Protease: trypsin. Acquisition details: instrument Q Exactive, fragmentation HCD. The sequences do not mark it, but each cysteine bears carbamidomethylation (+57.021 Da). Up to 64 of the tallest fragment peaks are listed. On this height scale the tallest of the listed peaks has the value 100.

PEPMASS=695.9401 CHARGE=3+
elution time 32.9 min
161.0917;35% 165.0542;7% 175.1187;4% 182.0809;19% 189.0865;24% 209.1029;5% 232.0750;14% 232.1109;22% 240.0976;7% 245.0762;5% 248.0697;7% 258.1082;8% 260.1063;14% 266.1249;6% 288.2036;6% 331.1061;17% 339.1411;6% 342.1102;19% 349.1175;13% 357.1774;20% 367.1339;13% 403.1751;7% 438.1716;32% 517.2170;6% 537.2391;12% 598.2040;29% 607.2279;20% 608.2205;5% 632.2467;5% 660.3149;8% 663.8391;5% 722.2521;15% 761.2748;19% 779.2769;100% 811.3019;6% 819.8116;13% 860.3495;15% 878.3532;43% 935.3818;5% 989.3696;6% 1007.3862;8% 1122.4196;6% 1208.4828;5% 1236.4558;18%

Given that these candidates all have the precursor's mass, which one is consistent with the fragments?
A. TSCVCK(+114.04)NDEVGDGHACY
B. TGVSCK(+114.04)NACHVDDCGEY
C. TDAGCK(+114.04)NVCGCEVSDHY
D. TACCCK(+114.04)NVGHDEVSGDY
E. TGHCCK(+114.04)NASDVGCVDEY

A.

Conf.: 99%
Explained peaks:
a2+: 161.09
y1+: 182.08
b2+: 189.09
internal HA: 209.10
internal AC: 232.08
internal CV-CO: 232.11
internal DE: 245.08
internal SC: 248.07
internal CV: 260.11
internal GHA: 266.12
b3-H2O+: 331.11
y2+: 342.11
b3+: 349.12
internal GDGH: 367.13
internal CK(+114.04): 403.18
internal CK(+114.04)N: 517.22
y5+: 607.23
b5+: 608.22
internal CK(+114.04)ND: 632.25
y6+: 722.25
y7-H2O+: 761.27
y7+: 779.28
y13-NH3++: 811.30
y13++: 819.81
y8+: 878.35
y9-H2O+: 989.37
y9+: 1007.39
y10+: 1122.42
y11+: 1236.46